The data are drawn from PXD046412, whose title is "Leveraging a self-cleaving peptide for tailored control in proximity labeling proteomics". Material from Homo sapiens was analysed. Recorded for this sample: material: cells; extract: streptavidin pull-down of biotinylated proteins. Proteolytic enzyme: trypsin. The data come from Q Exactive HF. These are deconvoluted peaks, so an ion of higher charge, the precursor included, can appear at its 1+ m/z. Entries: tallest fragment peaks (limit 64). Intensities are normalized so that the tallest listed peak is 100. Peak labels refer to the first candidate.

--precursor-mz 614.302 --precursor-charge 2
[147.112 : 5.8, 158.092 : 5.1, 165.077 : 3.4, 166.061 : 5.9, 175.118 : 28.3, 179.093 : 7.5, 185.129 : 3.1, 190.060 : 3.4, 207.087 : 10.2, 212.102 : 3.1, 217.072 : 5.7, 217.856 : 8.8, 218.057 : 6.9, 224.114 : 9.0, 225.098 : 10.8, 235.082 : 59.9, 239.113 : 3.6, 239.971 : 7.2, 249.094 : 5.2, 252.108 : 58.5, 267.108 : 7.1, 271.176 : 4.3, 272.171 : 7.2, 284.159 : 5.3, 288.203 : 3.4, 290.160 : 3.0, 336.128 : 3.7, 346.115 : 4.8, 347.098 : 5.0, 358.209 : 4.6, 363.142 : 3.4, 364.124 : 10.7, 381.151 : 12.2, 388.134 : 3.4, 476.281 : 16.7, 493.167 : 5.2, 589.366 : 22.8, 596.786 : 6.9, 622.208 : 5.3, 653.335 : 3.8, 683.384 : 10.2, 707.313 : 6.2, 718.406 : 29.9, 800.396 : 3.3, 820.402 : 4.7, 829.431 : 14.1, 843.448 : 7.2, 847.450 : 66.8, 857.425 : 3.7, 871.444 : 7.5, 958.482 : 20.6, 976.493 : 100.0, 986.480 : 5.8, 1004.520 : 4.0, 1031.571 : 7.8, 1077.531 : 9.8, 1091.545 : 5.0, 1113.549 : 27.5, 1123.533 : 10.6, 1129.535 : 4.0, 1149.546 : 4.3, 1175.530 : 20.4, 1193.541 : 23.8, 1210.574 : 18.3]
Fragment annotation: y1 at 175.118 | y2 at 288.203 | y4 at 476.281 | y5 at 589.366 | y6 at 718.406 | y7 at 847.450 | y8 at 976.493 | y9 at 1113.549 | b2 at 252.108 | b3 at 381.151 | y1-NH3 at 158.092 | y2-NH3 at 271.176 | y8-H2O at 958.482 | b2-NH3 at 235.082 | b3-H2O at 363.142 | b3-NH3 at 364.124 | b4-NH3 at 493.167 | b5-NH3 at 622.208 | a2 at 224.114 | internal HE-CO at 239.113 | internal HE at 267.108 | internal EEE at 388.134
Matches:
1) NHEEEISTLR (0.99)
Modified residues: none; Formula: C50H82N16O20; Calculated monoisotopic mass: 1226.5891 Da; Share of listed intensity explained: 63%; Bonds covered: 8 of 9; Protein's organism: Homo sapiens; Measured neutral mass: 1226.589 Da; Order taken from the database: S7-T8